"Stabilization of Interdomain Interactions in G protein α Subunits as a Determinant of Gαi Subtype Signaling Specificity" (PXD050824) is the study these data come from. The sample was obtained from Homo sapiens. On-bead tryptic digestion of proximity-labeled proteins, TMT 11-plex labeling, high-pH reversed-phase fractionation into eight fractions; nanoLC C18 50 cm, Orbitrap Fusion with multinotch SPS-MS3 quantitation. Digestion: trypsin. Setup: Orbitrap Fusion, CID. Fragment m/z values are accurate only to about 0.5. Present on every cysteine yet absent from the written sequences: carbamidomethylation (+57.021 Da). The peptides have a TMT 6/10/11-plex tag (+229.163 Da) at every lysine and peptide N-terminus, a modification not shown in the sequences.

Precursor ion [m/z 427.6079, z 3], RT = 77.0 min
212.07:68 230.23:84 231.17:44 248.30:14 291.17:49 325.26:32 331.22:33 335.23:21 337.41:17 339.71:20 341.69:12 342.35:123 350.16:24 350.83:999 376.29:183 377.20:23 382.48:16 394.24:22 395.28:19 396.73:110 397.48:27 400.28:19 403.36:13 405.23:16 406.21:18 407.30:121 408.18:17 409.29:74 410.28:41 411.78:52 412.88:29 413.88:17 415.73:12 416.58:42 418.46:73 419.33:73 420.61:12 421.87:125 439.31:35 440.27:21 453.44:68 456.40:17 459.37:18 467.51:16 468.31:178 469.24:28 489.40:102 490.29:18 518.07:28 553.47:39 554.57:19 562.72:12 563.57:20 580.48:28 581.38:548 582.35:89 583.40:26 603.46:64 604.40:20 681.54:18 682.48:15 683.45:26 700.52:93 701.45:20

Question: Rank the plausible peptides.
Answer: {"THLPNIK": 0.99}

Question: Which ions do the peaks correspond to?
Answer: 331.22: b1+; 339.71: b4++; 350.83: y4++; 376.29: y1+; 377.20: y1+ isotope; 396.73: b5++; 407.30: y5++; 421.87: precursor-H2O+++; 453.44: b6++; 468.31: b2+; 469.24: b2+ isotope; 489.40: y2+; 490.29: y2+ isotope; 553.47: a3+; 581.38: b3+; 582.35: b3+ isotope; 603.46: y3+; 604.40: y3+ isotope; 700.52: y4+; 701.45: y4+ isotope

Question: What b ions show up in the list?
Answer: b1, b2, b3, b4, b5 and b6.

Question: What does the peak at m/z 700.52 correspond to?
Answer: That peak, m/z 700.52, is y4+: the last 4 residues (PNIK), charge 1+.

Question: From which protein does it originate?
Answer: F-box/LRR-repeat protein 20 (FBXL20, Q96IG2), residues 402 to 408.

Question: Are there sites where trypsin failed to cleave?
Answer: Zero.